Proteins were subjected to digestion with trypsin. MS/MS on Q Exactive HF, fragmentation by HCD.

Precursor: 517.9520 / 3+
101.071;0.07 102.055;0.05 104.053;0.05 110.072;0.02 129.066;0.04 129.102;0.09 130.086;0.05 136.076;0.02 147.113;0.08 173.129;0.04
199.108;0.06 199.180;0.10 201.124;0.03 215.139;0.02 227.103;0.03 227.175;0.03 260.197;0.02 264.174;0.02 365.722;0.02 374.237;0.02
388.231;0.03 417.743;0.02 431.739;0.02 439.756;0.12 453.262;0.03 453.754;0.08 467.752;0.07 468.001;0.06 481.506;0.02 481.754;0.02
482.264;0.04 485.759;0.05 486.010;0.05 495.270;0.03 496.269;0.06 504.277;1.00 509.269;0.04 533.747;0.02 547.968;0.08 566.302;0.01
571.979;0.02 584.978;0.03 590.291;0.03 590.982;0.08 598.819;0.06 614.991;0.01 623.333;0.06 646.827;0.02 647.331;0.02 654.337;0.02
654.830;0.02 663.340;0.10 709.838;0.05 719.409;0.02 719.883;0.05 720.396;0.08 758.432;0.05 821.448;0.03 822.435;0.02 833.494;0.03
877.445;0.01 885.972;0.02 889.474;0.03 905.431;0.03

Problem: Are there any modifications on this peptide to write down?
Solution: No modification to report.

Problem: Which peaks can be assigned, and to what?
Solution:
663.34: y11++
199.18: a2
129.10: y1-H2O
453.75: b7++
147.11: y1
598.82: y10++
719.88: y12++
130.09: y1-NH3
102.06: immonium E
227.18: b2
889.47: b7-NH3
654.83: y11-NH3++
110.07: immonium H
260.20: y2
647.33: b11++ isotope
654.34: y11-H2O++
646.83: b11++
374.24: y3

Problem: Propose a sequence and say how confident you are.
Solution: LLEWHRANSANLK
Est. probability: 99%
Alternative assignments: none

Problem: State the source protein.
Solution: Glucose-6-phosphate isomerase (Gpi, P06745), residues 13 to 25 (shared; other genes: 1).